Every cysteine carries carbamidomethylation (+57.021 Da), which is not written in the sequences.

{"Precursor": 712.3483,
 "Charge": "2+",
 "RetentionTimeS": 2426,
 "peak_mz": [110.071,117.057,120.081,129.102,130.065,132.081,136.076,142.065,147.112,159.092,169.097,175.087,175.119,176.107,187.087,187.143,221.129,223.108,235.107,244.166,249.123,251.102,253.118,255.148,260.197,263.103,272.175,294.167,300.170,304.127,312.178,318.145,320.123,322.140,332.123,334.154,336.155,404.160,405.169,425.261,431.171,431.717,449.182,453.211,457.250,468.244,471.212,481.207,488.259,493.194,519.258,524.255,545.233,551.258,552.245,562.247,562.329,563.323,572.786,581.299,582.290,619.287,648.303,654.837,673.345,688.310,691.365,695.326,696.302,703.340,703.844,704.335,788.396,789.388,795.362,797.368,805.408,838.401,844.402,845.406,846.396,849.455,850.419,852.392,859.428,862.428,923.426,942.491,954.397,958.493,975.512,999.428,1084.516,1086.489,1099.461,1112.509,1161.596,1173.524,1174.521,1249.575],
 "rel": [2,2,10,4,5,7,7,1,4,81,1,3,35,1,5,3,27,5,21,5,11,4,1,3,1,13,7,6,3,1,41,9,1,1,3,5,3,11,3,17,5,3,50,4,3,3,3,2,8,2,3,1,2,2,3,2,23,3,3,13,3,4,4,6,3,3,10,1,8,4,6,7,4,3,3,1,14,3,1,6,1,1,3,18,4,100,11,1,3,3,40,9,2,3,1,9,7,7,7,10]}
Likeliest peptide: DFWLGNEHIHR
Posterior probability: 99%
PTMs: none; Precursor error: +1.9 ppm; Share of listed intensity explained: 65%; Bond coverage: 9 of 10; Source protein: Angiopoietin-related protein 7 (ANGPTL7, O43827); Taxon: Homo sapiens; Order not fixed by the main ion series: E7-H8
Peak identities: imm(H) (110.071) | imm(F) (120.081) | imm(W) (159.092) | y_1 (175.119) | a_2 (235.107) | b_2 (263.103) | internal-WL-CO (272.175) | y_2-H2O (294.167) | internal-WL (300.170) | y_2 (312.178) | internal-FW (334.154) | y_3 (425.261) | b_3-H2O (431.171) | y_7(2+) (431.717) | b_3 (449.182) | y_8(2+) (488.259) | y_9-NH3(2+) (572.786) | y_9(2+) (581.299) | b_5 (619.287) | y_10(2+) (654.837) | y_5 (691.365) | prec-H2O(2+) (703.340) | prec-H2O(2+) M+1 (703.844) | y_6 (805.408) | y_7-NH3 (845.406) | y_7 (862.428) | y_8-NH3 (958.493) | y_8 (975.512) | b_8 (999.428) | a_9 (1084.516) | b_9 (1112.509) | y_9 (1161.596) | b_10 (1249.575)

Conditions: organism=Homo sapiens. MS/MS fragmentation: HCD.